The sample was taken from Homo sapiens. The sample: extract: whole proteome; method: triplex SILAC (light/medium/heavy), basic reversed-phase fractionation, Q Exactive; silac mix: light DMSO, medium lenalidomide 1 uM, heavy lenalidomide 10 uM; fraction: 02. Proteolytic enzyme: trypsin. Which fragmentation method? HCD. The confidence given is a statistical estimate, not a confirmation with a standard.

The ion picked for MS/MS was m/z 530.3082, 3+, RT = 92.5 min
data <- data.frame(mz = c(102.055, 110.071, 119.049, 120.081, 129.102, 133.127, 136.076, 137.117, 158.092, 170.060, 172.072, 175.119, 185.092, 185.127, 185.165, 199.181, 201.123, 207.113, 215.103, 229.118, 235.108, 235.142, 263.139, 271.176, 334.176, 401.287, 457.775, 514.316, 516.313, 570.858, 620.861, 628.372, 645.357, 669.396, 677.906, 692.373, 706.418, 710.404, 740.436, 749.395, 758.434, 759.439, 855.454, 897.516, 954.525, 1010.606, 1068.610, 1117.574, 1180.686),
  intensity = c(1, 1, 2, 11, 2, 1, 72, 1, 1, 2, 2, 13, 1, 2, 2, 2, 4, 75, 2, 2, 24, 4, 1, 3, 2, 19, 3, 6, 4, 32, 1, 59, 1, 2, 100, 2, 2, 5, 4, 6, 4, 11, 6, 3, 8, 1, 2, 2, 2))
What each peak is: y1 175.119, y3 401.287, y4 516.313, y5 645.357, y6 758.434, y7++ 457.775, y8++ 514.316, y9++ 570.858, y10++ 628.372, y11++ 677.906, y12++ 759.439, b2 235.108, b3 334.176, y1-NH3 158.092, y2-NH3 271.176, y6-H2O 740.436, y7-NH3 897.516, y8-NH3 1010.606, y11-NH3++ 669.396, a2 207.113, int DL-CO 201.123, int VD 215.103, int DL 229.118, int YV-CO 235.142, int YV 263.139, imm E 102.055, imm Y 136.076
What it could be:
1) AYVDLLRLEDILR, high
Molecular formula: C72H121N19O21
Monoisotopic mass: 1587.8984 Da
Mass error: +2.7 ppm
Explained intensity: 87%
Source protein: N-alpha-acetyltransferase 16, NatA auxiliary subunit (NAA16, Q6N069)
Organism: Homo sapiens
Precursor neutral mass: 1587.903 Da
Residues whose order the peaks leave open: none